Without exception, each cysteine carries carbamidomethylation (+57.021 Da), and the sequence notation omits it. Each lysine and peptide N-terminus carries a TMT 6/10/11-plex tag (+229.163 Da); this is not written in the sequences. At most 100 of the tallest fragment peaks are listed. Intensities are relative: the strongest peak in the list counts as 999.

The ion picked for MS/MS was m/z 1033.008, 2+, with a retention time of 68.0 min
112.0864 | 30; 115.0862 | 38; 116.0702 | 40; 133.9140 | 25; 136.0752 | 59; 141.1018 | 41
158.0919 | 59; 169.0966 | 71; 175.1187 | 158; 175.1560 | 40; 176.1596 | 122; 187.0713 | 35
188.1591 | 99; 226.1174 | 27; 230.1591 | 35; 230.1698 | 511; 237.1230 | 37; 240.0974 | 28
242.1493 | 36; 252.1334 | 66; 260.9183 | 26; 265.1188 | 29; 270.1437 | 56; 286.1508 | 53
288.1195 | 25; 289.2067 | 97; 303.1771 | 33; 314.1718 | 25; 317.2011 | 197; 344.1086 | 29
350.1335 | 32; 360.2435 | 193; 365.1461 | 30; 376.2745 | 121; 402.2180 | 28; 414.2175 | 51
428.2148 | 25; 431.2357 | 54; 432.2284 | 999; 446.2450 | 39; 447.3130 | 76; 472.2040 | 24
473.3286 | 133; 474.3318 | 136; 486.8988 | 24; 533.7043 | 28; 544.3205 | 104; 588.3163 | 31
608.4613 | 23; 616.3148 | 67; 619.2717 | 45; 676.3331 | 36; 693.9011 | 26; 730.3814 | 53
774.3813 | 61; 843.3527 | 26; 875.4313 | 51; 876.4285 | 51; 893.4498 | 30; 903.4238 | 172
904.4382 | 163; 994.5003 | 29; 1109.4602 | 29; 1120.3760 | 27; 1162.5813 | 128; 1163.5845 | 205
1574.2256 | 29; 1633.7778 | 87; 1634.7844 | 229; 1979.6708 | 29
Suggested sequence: SDPSTGEPATYGELQQR (secure)
Elemental formula: C84[13C]4H138N23[15N]O33; Monoisotopic mass: 2063.9963 Da; Bonds covered: 12 of 16; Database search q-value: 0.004; Taxon: Homo sapiens; Peptide ends: one end was not made by the enzyme; Stretches of unproven order: P3-S4, T5-G6, P8-A9, G12-E13
Annotation: Imm-R-NH3 (112.0864), Imm-Y (136.0752), int. PA-CO (141.1018), y1-NH3 (158.0919), int. PA (169.0966), y1 (175.1187), int. GE (187.0713), whole tag (230.1698), int. TY-CO (237.1230), int. LQ (242.1493), int. PAT-H2O (252.1334), int. TY (265.1188), int. PAT (270.1437), y2-NH3 (286.1508), int. TGE (288.1195), a1 (289.2067), y2 (303.1771), b1 (317.2011), int. YGE (350.1335), b2-H2O (414.2175), int. GELQ (428.2148), y3 (431.2357), b2 (432.2284), int. PSTGE (472.2040), y4 (544.3205), a4 (588.3163), b4 (616.3148), int. PATYGE (619.2717), y6 (730.3814), b6 (774.3813), y7-H2O (875.4313), y7-NH3 (876.4285), y7 (893.4498), b7 (903.4238), y8 (994.5003), y10 (1162.5813), y15 (1633.7778), b14 (1634.7844)

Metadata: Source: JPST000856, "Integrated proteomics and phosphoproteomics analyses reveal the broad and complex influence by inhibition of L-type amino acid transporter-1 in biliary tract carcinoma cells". The sample is from Homo sapiens. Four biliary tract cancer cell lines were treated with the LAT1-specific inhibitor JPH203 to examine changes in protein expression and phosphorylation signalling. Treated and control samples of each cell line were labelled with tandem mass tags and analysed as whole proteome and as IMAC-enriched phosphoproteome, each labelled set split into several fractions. Sample conditions: strain: KKU-213; material: biliary tract cancer cells; extract: whole proteome. Digestion protease: trypsin. Spectrometer: Q Exactive.